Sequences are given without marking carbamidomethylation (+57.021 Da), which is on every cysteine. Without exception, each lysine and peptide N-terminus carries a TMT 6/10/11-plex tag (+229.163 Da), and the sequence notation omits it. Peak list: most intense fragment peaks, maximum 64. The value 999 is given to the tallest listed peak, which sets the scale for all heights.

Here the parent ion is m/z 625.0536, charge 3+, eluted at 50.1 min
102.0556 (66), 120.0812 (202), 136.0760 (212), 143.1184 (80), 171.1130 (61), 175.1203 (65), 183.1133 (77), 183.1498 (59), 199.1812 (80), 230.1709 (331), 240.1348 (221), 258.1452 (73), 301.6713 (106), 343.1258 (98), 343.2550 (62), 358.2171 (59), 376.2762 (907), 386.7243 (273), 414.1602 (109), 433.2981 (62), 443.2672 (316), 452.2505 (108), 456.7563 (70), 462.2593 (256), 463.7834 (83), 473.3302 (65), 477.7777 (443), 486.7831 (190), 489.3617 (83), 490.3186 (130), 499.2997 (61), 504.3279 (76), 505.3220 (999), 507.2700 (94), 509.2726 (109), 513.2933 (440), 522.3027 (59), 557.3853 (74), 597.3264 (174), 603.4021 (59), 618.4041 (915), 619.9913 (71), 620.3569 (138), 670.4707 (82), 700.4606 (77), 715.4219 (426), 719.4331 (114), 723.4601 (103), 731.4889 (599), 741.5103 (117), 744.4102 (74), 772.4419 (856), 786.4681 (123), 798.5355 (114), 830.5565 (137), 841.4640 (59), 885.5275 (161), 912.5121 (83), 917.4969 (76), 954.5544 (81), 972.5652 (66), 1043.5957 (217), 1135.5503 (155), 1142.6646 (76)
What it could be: {"TSSPLGISAVLLEK": 0.99}
Mods: only the fixed ones
Formula: C79[13C]8H151N17[15N]2O25
Error: +2.8 ppm
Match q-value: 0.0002
Taxon: Rattus norvegicus
Measured neutral mass: 1872.139 Da
Residues whose order the peaks leave open: T1-L5
Assignments: 102.06: imm(E) | 143.12: internal LG-CO | 171.11: internal LG | 230.17: whole tag | 240.13: internal GIS-H2O | 258.15: internal GIS | 376.28: y1 | 505.32: y2 | 618.40: y3 | 715.42: b5 | 731.49: y4 | 772.44: b6 | 830.56: y5 | 885.53: b7 | 954.55: b8-H2O | 972.57: b8 | 1043.60: b9 | 1142.66: b10

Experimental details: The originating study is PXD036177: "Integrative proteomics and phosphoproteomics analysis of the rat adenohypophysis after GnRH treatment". Sample organism: Rattus norvegicus. Sample conditions: material: adenohypophysis; multiplexed conditions: negative control and GnRH (gonadorelin) treated. Protease for the digest: trypsin. Peptides were fragmented with HCD and the spectra were recorded on Q Exactive HF.